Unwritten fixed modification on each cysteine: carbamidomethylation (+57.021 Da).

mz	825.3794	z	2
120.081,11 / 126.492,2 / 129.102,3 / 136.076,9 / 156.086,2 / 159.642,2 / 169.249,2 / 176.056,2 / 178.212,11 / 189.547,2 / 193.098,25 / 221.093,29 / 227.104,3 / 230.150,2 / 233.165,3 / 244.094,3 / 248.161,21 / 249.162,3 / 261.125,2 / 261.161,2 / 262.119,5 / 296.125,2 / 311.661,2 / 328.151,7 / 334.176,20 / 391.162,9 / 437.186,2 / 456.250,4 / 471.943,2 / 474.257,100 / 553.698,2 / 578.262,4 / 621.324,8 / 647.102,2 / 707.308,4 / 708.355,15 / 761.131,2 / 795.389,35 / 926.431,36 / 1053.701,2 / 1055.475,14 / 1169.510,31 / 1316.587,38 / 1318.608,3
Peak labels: 248.161: y2, 474.257: y4, 621.324: y5, 708.355: y6, 795.389: y7, 926.431: y8, 1055.475: y9, 1169.510: y10, 1316.587: y11, 221.093: b2, 334.176: b3, 129.102: y1-H2O, 230.150: y2-H2O, 456.250: y4-H2O, 578.262: b5-NH3, 707.308: b6-NH3, 193.098: a2, 227.104: internal-PE, 233.165: internal-IF-CO, 244.094: internal-NE, 261.161: internal-IF, 262.119: internal-FN, 328.151: internal-PET, 391.162: internal-FNE, 120.081: imm F, 136.076: imm Y
First choice: GYIFNEMSSFPETK [almost certain]
Modifications: none
Molecular formula: C75H108N16O24S
Monoisotopic mass: 1648.7443 Da
Mass error: -0.0 ppm
Matched intensity: 90%
Cleavages seen: 10 of 13
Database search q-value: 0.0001
Species: Trichoplusia ni
Precursor neutral mass: 1648.744 Da
Stretches of unproven order: G1-Y2, P11-E12, T13-K14

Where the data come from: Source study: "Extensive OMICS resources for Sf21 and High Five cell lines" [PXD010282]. Species in the dataset: Spodoptera frugiperda and Trichoplusia ni. The proteins underwent trypsin digestion. Multiply charged fragments may be listed at their singly charged m/z, since the data were charge-deconvoluted.